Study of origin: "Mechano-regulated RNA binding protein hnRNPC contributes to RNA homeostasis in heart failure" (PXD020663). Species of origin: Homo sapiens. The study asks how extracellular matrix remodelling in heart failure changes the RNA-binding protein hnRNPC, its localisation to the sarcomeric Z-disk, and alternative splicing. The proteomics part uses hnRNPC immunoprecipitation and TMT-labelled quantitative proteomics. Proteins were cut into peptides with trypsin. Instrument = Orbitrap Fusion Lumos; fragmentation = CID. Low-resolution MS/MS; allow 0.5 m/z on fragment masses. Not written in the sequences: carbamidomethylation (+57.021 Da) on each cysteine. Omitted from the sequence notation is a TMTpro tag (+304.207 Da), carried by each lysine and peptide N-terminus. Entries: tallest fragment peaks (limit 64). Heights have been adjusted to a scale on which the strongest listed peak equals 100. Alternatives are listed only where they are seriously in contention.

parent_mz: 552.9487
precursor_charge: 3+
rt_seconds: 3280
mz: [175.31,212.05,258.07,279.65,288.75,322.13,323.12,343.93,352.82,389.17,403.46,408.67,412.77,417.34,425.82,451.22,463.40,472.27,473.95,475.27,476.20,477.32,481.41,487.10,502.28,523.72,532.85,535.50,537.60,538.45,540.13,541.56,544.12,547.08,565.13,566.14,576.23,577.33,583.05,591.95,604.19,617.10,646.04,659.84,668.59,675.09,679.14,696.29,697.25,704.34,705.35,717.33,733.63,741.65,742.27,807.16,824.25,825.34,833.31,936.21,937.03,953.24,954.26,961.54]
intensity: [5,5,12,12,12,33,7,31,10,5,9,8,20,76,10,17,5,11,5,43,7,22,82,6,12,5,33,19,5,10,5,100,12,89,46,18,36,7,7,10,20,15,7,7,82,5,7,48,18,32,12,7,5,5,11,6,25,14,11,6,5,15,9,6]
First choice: GITQEQMNEFR
Est. probability: 0.99
Not ruled out: -
Chemical formula: C64[13C]7H114N18[15N]2O23S | Monoisotopic mass: 1655.8262 Da | Backbone bonds with an ion: 9 of 10 | Species: Homo sapiens | Measured neutral mass: 1655.824 Da | Order not fixed by the main ion series: G1-I2
Annotated peaks: {"b3(2+)": 288.75, "y2": 322.13, "b4(2+)": 352.82, "y6(2+)": 412.77, "b5(2+)": 417.34, "y3": 451.22, "b6-18(2+)": 472.27, "b2": 475.27, "b2 M+1": 476.20, "y7(2+)": 477.32, "b6(2+)": 481.41, "y8(2+)": 541.56, "y4": 565.13, "y4 M+1": 566.14, "b3": 576.23, "b3 M+1": 577.33, "y9(2+)": 591.95, "b8(2+)": 604.19, "b9(2+)": 668.59, "y5": 696.29, "y5 M+1": 697.25, "b4": 704.34, "b4 M+1": 705.35, "b10(2+)": 742.27, "y6": 824.25, "y6 M+1": 825.34, "b5": 833.31, "y7": 953.24, "y7 M+1": 954.26, "b6": 961.54}